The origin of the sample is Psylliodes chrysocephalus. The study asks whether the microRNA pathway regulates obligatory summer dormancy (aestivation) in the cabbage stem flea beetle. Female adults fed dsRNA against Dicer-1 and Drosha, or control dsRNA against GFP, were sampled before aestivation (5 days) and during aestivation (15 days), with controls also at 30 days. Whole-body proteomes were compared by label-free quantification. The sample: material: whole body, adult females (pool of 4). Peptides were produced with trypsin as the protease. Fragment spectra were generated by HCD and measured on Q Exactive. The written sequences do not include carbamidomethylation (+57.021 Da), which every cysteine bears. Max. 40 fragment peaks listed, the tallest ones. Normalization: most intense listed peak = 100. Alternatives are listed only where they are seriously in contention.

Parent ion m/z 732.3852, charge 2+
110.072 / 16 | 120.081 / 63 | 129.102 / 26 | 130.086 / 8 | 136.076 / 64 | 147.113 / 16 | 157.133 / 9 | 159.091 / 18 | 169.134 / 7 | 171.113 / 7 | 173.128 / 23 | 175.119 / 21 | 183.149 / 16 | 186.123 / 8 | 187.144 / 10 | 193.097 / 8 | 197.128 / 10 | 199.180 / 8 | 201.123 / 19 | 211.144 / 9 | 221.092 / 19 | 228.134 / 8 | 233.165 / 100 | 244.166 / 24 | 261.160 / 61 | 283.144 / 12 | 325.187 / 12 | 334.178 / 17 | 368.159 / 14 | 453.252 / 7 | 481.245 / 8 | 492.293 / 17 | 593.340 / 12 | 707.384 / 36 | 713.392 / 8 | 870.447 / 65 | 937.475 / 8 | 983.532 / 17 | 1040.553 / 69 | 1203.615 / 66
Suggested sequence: LFYGLYNTGFIR
Certainty: confident, 99%
Molecular formula: C72H102N16O17
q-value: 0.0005
From protein: acylaminoacyl-peptidase (PSYICH_LOCUS15112, A0A9P0GGJ1)
Position in protein: 331-342
Species: Psylliodes chrysocephalus
Order not shown by the fragments: L1-F2, G9-I11
Identified fragments:
m/z 233.17: a(2)
m/z 1040.55: y(9)
m/z 1203.62: y(10)
m/z 870.45: y(7)
m/z 136.08: imm(Y)
m/z 120.08: imm(F)
m/z 261.16: b(2)
m/z 707.38: y(6)
m/z 175.12: y(1)
m/z 221.09: internal-YG
m/z 983.53: y(8)
m/z 334.18: internal-YGL
m/z 492.29: y(4)
m/z 368.16: internal-FYG
m/z 593.34: y(5)
m/z 481.25: b(4)
m/z 193.10: internal-YG-CO
m/z 453.25: a(4)
m/z 171.11: internal-GL